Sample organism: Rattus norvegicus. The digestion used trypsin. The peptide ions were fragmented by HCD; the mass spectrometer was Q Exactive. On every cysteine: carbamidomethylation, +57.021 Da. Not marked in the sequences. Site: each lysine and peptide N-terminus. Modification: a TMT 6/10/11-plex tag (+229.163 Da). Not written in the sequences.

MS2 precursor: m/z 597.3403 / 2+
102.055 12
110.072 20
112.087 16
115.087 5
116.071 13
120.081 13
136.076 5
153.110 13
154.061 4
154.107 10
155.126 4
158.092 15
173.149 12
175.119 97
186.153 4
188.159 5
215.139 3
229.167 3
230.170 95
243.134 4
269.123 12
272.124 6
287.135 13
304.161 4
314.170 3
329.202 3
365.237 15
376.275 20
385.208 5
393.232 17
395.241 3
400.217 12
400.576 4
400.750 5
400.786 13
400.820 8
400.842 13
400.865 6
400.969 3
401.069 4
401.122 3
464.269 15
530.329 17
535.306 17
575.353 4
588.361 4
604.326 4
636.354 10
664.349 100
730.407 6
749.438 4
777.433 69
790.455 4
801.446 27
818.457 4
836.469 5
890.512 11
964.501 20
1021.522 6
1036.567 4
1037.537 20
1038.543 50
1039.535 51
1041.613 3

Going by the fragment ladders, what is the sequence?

The uncharged mass of the precursor at m/z 597.3403 (2+) is 1192.666 Da.

y fragments, read from the C-terminus, starting with one water and one proton (19.018):
y1 175.119: +156.101 = R
y2 304.161: +129.042 = E
y4 530.329: +226.168 = a mass that would fit L/I + L/I
y6 730.407: +200.078 = a gap that could be A + E
y7 801.446: +71.039 = A
Difference between MH+ and the last y ion: 392.23 = Y with the terminal +229.16

b ladder as read from the N-terminus, with a proton (1.007) as the base:
b1 393.232: +392.225 = Y with the terminal +229.16
b2 464.269: +71.037 = A
b3 535.306: +71.037 = A
b4 664.349: +129.043 = E
b5 777.433: +113.084 = L/I
b6 890.512: +113.079 = L/I
Between the last b ion and the whole peptide (MH+ - H2O): 285.15 = a gap that could be E + R, or V + W

Matched peptide: YAAELIER. Calculated mass: 1192.665 Da. These steps cannot tell L from I.

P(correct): 99%
Peak annotations: 102.055 [E immonium]; 112.087 [R-NH3 immonium]; 136.076 [Y immonium]; 158.092 [y1-NH3]; 175.119 [y1]; 215.139 [internal EL-CO]; 230.170 [cleaved tag]; 243.134 [internal EL]; 272.124 [internal AAE]; 287.135 [y2-NH3]; 304.161 [y2]; 314.170 [internal AEL]; 365.237 [a1]; 385.208 [internal AAEL]; 393.232 [b1]; 400.217 [y3-NH3]; 464.269 [b2]; 530.329 [y4]; 535.306 [b3]; 636.354 [a4]; 664.349 [b4]; 730.407 [y6]; 749.438 [a5]; 777.433 [b5]; 801.446 [y7]; 890.512 [b6]